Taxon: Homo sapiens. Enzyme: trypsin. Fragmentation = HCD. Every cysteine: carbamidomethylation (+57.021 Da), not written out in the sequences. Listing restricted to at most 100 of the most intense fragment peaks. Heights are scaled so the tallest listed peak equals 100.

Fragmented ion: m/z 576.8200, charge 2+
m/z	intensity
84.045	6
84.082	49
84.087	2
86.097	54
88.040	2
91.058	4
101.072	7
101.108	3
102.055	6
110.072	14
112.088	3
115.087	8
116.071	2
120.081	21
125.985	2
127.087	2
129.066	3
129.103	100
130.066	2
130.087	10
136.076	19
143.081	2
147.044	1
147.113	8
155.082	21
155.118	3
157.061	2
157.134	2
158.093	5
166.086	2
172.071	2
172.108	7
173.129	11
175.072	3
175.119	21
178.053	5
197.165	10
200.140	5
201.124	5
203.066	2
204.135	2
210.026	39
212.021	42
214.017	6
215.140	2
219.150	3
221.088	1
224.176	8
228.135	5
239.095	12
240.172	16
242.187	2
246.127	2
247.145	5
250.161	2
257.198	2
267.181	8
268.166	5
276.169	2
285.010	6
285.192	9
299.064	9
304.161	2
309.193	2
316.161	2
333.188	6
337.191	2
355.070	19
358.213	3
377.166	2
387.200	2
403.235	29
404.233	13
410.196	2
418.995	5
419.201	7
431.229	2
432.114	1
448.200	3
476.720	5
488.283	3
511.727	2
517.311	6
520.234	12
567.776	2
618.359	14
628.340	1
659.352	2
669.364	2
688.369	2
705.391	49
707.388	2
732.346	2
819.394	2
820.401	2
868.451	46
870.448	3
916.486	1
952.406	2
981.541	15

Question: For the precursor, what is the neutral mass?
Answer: Subtract 1.00728 from the m/z and multiply the result by 2: 1151.625 Da.

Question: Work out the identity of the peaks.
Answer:
ion	m/z
Imm-K-NH3	84.082
Imm-L/I	86.097
Imm-K	101.108
Imm-R-NH3	112.088
Imm-Y	136.076
y1-NH3	158.093
b1	172.108
y1	175.119
a2	257.198
b2-H2O	267.181
b2-NH3	268.166
y2	276.169
b2	285.192
y3-NH3	316.161
y3	333.188
y4-NH3	387.200
b3-NH3	431.229
y5	517.311
y6	618.359
y7-NH3	688.369
y7	705.391
y8	868.451
y9	981.541

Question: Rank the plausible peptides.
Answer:
1. [Carbamyl]-KIYSTLAGTR, confident

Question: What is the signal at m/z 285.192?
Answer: You are looking at b2 at m/z 285.192, which corresponds to the first 2 residues (KI), charge 1+.

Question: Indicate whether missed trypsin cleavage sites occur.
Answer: 1, C-terminal to K1.